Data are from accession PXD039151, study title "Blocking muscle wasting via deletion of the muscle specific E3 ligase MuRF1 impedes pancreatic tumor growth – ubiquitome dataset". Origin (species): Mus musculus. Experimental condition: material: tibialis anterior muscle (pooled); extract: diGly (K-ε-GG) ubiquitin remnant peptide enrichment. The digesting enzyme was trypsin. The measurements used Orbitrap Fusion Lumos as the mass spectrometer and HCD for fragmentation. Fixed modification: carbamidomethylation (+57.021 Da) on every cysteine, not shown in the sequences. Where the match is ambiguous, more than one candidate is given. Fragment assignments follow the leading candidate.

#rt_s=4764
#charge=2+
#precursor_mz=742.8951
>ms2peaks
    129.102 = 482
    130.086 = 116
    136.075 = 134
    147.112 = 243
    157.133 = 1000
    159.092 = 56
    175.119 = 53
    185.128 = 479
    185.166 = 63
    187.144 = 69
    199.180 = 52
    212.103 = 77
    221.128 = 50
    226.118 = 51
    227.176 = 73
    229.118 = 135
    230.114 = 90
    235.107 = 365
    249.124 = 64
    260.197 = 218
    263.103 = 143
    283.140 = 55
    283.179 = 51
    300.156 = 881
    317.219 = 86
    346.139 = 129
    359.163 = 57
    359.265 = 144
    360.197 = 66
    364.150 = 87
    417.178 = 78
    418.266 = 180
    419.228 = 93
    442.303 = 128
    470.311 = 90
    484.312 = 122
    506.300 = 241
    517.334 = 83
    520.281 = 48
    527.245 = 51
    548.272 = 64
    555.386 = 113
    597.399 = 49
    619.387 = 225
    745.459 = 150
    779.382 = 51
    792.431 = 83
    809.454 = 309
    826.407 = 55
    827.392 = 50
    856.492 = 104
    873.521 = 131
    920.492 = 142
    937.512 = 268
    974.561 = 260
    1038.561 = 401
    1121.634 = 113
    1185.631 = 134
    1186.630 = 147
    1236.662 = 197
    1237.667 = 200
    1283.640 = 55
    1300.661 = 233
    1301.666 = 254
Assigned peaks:
157.133,a2
300.156,b3
129.102,y1-18
185.128,b2
1038.561,y8
235.107,int DF-28
809.454,y6
937.512,y7
974.561,y8-64
1301.666,y10+i
147.112,y1
506.300,y4
1300.661,y10
619.387,y5
260.197,y2
1237.667,y10-64+i
1236.662,y10-64
745.459,y6-64
1186.630,y9+i
359.265,y3
263.103,int DF
920.492,y7-17
229.118,int LD
1185.631,y9
873.521,y7-64
346.139,int DFT-18
442.303,y4-64
130.086,y1-17
555.386,y5-64
1121.634,y9-64
230.114,int TQ
364.150,int DFT
792.431,y6-17
212.103,int TQ-18
360.197,int LM(+15.99)V
249.124,int FT
548.272,b5
159.092,immonium W
1283.640,y10-17
221.128,int FT-28
What it could be: {"ALDFTQW(+3.99)LM(+15.99)VLK": "90%"}
Modifications: oxidation to kynurenine on W7 and oxidation on M9
Theoretical neutral mass: 1483.7745 Da
Explained intensity: 83%
Protein: Sarcoplasmic/endoplasmic reticulum calcium ATPase 1 (Atp2a1, Q8R429)
Organism: Mus musculus
Measured neutral mass: 1483.776 Da